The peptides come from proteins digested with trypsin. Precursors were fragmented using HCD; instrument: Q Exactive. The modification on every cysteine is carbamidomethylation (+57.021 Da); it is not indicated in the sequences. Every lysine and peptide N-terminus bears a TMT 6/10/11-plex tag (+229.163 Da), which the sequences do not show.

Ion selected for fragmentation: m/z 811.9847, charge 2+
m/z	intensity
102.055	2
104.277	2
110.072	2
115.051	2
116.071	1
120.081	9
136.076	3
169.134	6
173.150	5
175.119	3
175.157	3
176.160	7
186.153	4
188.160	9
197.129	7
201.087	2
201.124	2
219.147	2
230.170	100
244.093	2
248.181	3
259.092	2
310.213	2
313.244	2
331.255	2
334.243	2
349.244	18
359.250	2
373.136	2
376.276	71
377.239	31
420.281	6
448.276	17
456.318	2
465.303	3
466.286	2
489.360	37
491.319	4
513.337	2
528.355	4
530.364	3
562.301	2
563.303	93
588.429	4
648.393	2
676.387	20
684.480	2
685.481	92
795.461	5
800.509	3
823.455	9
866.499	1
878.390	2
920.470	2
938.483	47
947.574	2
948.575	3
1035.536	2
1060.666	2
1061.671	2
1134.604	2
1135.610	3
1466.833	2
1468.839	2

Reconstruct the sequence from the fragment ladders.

A precursor at m/z 811.9847 with charge 2+ means a neutral mass of 1621.955 Da.

y-ion series, C-terminus onward, starting at 19.018 (water plus a proton):
y1 376.276: +357.258 = K(+229.16)
y2 489.360: +113.084 = L/I
y3 588.429: +99.069 = V
y4 685.481: +97.052 = P
y5 800.509: +115.028 = D
y6 947.574: +147.065 = F
y7 1060.666: +113.092 = L/I
From the last y ion to the intact peptide (MH+): 562.30 = a gap, perhaps F + W, or M(+15.99) + W, after taking off the terminal +229.16

b ions: N-terminus first, starting mass one proton (1.007):
b1 377.239: +376.232 = F with the terminal +229.16
b2 448.276: +71.037 = A
b3 563.303: +115.027 = D
b4 676.387: +113.084 = L/I
b5 823.455: +147.068 = F
b6 938.483: +115.028 = D
b7 1035.536: +97.053 = P
b8 1134.604: +99.068 = V
The last b ion falls 470.35 short of MH+ minus water, which corresponds to a gap, perhaps K(+229.16) + L/I

The matching sequence is FADLFDPVIK, which has a calculated mass of 1621.949 Da. These steps cannot tell L from I.

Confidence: very high
Marked peaks: 120.081 immonium F | 169.134 int(PV-28) | 197.129 int(PV) | 230.170 cleaved tag | 310.213 int(PVI) | 349.244 a1 | 359.250 y1-17 | 376.276 y1 | 377.239 b1 | 420.281 a2 | 448.276 b2 | 489.360 y2 | 563.303 b3 | 588.429 y3 | 648.393 a4 | 676.387 b4 | 685.481 y4 | 795.461 a5 | 800.509 y5 | 823.455 b5 | 920.470 b6-18 | 938.483 b6 | 947.574 y6 | 1035.536 b7 | 1060.666 y7 | 1061.671 y7 iso1 | 1134.604 b8 | 1135.610 b8 iso1